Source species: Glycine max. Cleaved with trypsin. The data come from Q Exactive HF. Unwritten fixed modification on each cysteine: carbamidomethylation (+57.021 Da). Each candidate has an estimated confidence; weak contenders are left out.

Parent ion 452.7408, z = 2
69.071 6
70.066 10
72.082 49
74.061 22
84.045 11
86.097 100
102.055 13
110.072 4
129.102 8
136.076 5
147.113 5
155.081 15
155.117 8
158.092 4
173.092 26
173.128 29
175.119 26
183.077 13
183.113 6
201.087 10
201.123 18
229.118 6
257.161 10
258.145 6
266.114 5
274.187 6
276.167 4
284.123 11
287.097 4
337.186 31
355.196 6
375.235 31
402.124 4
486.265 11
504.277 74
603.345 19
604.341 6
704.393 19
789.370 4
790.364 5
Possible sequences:
#1 EATVETVR, probability 0.99
Mods: none
Elemental formula: C37H65N11O15
Calculated mass: 903.4662 Da
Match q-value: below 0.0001
From protein: Large ribosomal subunit protein uL10c (LOC100791748, K7MKF1)
Organism: Glycine max
Observed mass: 903.467 Da
Residues the ladder does not order: E1-A2
Fragment ions: 175.119 y1; 274.187 y2; 375.235 y3; 504.277 y4; 603.345 y5; 704.393 y6; 201.087 b2; 158.092 y1-17; 257.161 y2-17; 486.265 y4-18; 183.077 b2-18; 284.123 b3-18; 102.055 a1; 173.092 a2; 173.128 internal TV-28; 183.113 internal TV-18; 201.123 internal TV; 229.118 internal VE; 72.082 immonium V; 74.061 immonium T; 84.045 immonium E-18